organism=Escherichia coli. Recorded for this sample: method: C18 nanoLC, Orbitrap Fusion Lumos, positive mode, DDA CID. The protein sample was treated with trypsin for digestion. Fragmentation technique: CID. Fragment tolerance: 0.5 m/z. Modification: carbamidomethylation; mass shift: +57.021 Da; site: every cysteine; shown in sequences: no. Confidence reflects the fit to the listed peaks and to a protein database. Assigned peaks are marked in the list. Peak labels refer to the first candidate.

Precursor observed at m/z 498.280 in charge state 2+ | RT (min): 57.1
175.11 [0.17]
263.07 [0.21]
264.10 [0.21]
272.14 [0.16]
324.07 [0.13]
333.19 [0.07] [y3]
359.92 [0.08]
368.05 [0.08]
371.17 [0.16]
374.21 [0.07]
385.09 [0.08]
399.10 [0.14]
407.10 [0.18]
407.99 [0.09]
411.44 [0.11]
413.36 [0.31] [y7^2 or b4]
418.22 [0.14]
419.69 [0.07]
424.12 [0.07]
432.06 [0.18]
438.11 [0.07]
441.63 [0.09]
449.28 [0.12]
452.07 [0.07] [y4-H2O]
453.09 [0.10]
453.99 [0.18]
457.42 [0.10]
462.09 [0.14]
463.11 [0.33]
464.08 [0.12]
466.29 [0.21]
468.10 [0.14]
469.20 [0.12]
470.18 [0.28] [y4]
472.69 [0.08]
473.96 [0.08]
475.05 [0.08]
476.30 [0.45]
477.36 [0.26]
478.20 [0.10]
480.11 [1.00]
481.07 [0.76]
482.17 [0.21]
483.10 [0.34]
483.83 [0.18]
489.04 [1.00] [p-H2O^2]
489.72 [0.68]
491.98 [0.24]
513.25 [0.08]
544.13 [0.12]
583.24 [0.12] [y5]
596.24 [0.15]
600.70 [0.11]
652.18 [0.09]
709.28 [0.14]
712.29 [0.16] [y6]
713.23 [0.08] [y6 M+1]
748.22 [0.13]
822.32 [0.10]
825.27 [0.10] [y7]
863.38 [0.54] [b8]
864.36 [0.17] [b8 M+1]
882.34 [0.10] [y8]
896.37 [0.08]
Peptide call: LGIELHTVN
Confidence: near certain, 99%
Other contenders: none close
Modified residues: none
Elemental formula: C44H74N12O14
Theoretical neutral mass: 994.5447 Da
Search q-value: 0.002
Protein's organism: Escherichia coli
Peptide ends: one end was not made by the enzyme